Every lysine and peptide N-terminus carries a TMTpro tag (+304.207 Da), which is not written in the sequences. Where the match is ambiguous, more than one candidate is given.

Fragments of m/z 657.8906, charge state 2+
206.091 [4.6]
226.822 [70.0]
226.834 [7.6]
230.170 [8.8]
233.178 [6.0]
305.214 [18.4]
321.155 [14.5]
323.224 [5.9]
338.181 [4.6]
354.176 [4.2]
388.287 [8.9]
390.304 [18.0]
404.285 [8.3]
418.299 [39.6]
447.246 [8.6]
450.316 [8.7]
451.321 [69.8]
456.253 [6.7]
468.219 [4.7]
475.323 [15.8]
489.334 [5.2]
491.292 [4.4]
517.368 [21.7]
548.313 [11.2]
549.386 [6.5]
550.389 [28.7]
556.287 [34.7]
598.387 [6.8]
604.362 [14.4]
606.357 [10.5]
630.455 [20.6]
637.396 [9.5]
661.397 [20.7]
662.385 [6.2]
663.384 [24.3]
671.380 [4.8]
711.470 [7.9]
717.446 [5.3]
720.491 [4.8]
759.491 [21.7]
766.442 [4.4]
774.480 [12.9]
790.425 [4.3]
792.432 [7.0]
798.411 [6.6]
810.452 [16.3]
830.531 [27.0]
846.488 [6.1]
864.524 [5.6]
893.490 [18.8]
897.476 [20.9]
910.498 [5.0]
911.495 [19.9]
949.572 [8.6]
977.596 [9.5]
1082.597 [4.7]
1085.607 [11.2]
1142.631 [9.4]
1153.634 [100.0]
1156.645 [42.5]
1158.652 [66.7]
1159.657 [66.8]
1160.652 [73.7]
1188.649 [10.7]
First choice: IVLEAFYR
Confidence in the match: 65%
Next best: IVIEAFYR (35%)
The I/L forms fit the peaks equally well.
Precursor neutral mass: 1313.767 Da
Peak labels (top candidate):
* 418.299 = b1
* 556.287 = y4
* 830.531 = b5
* 759.491 = b4
* 517.368 = b2
* 897.476 = y7
* 630.455 = b3
* 305.214 = intact tag
* 390.304 = a1
* 321.155 = y2-NH3
* 977.596 = b6
* 798.411 = y6
* 468.219 = y3-NH3
* 338.181 = y2

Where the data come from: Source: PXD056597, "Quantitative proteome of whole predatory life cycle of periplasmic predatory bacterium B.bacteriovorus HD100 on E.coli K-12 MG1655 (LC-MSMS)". This sample is of Bdellovibrio bacteriovorus HD100 origin. Sample conditions: strain: HD100 and K-12 MG1655; material: cell pellet; genotype: wild type; medium: Ca/HEPES buffer. The peptides result from digestion with trypsin. The instrument used was Orbitrap Fusion Lumos.